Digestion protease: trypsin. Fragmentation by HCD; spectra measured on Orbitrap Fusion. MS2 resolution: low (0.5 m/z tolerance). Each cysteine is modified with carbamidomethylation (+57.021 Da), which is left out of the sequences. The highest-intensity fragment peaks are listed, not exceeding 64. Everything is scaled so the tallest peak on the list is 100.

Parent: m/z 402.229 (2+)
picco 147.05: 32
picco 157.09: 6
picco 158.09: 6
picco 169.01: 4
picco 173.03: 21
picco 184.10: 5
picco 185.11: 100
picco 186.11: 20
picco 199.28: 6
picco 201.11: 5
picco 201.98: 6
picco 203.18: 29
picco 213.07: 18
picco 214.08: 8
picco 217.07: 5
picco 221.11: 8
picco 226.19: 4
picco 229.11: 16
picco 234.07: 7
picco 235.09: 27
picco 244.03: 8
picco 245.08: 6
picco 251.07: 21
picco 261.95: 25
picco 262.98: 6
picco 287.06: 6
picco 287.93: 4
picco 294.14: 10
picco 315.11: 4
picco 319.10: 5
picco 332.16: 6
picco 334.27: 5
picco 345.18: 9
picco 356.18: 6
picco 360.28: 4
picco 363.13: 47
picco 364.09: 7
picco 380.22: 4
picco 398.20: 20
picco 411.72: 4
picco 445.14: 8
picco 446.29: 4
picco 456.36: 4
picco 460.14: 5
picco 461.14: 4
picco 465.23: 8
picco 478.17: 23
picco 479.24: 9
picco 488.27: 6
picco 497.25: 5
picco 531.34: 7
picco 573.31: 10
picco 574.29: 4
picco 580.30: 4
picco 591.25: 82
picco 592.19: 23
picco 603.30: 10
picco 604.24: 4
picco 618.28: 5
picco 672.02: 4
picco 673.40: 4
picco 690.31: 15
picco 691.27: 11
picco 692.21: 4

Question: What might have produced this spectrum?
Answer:
1. LVLDTDK | 99%

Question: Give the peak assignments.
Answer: 147.05 is y1, 185.11 is a2, 213.07 is b2, 244.03 is y2-H2O, 261.95 is y2, 345.18 is y3-H2O, 363.13 is y3, 364.09 is y3 13C, 460.14 is y4-H2O, 478.17 is y4, 479.24 is y4 13C, 591.25 is y5, 592.19 is y5 13C, 690.31 is y6

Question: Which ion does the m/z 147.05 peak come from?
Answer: m/z: 147.05 | Ion: y1 | Description: the last residue (K), charge 1+

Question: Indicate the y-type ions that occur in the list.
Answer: y1, y2, y3, y4, y5 and y6.

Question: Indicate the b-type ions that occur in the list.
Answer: b2.

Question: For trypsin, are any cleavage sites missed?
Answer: No missed sites.